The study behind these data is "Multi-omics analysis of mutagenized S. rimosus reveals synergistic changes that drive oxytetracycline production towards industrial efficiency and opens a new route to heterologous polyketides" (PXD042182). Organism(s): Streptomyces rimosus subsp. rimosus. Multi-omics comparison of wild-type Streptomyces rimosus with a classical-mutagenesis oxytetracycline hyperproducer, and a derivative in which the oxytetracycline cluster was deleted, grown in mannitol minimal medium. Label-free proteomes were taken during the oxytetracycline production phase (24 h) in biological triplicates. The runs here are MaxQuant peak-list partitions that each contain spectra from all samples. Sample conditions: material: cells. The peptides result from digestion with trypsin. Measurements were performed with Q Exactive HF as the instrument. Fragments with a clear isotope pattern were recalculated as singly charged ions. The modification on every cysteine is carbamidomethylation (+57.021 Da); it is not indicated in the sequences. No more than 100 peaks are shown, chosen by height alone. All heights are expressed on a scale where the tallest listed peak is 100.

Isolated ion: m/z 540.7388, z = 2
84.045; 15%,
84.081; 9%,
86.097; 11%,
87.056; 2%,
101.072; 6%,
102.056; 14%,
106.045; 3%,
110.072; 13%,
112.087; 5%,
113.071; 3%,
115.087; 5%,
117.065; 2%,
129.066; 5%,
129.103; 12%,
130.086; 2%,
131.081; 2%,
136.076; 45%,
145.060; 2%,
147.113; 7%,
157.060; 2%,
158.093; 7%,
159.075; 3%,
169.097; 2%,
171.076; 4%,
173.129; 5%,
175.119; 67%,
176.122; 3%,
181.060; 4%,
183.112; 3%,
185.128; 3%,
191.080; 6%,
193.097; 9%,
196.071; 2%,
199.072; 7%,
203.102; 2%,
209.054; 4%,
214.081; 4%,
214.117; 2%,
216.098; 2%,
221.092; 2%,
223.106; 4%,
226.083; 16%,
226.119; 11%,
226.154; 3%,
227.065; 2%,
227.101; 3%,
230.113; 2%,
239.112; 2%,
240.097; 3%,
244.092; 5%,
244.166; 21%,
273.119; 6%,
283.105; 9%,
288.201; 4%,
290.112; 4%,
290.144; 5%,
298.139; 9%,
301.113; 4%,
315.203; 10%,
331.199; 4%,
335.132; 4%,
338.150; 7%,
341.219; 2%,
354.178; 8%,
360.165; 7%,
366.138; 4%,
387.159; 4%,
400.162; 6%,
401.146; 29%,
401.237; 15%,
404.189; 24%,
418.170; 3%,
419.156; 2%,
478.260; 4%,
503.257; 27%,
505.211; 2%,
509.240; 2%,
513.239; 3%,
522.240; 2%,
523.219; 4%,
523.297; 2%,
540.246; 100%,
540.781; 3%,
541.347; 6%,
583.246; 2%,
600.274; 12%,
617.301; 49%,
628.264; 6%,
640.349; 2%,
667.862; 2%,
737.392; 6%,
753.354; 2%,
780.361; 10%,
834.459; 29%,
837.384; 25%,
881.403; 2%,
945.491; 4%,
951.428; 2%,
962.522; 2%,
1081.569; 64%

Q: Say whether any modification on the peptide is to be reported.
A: No modifications to list.

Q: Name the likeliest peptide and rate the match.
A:
- ENGYNVNDR 0.99

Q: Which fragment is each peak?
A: 84.045 (imm(E-H2O)) | 87.056 (imm(N)) | 102.056 (a1) | 112.087 (imm(R-NH3)) | 136.076 (imm(Y)) | 158.093 (y1-NH3) | 175.119 (y1) | 176.122 (y1 iso1) | 193.097 (int(GY-CO)) | 214.117 (int(NV)) | 216.098 (a2) | 221.092 (int(GY)) | 226.083 (b2-H2O) | 227.065 (b2-NH3) | 244.092 (b2) | 273.119 (a3) | 283.105 (b3-H2O) | 290.144 (y2) | 301.113 (b3) | 335.132 (int(NGY)) | 387.159 (y3-NH3) | 404.189 (y3) | 503.257 (y4) | 600.274 (y5-NH3) | 617.301 (y5) | 780.361 (y6) | 837.384 (y7) | 951.428 (y8)

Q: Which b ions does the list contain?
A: b2 and b3.

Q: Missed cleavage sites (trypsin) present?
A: Count: 0.